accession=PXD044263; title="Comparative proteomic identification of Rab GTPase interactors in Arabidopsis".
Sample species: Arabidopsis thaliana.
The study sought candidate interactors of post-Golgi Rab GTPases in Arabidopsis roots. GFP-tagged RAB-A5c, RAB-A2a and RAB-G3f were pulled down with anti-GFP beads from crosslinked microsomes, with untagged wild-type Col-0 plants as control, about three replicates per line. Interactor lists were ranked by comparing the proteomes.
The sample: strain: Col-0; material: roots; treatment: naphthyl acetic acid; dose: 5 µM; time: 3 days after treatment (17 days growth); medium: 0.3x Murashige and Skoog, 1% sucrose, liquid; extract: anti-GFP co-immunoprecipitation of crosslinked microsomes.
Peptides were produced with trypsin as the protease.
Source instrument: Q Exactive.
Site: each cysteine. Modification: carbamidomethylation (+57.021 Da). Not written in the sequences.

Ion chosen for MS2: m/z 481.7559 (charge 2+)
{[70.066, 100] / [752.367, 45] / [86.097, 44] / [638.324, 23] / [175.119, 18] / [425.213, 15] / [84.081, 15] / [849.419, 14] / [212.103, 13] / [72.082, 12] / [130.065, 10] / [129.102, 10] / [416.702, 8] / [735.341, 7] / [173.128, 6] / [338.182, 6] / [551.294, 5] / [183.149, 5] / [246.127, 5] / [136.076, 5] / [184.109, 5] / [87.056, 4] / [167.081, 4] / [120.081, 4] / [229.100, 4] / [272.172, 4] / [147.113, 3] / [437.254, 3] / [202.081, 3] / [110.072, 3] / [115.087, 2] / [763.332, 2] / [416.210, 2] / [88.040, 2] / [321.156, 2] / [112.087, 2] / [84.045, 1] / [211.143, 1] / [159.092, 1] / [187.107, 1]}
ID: LPNSNVYR
Confidence: very high, 99%
Modifications: none; Elemental formula: C42H67N13O13; Calculated mass: 961.4981 Da; Cleavages seen: 7 of 7; Neutral mass: 961.497 Da; Order not fixed by the main ion series: none
Matched peaks: 70.066 imm. P, 72.082 imm. V, 86.097 imm. L/I, 87.056 imm. N, 112.087 imm. R-NH3, 136.076 imm. Y, 175.119 y1, 183.149 a2, 184.109 PN-CO internal, 202.081 NS internal, 211.143 b2, 212.103 PN internal, 321.156 y2-NH3, 338.182 y2, 416.210 y7-H2O(2+), 416.702 y7-NH3(2+), 425.213 y7(2+), 437.254 y3, 551.294 y4, 638.324 y5, 735.341 y6-NH3, 752.367 y6, 849.419 y7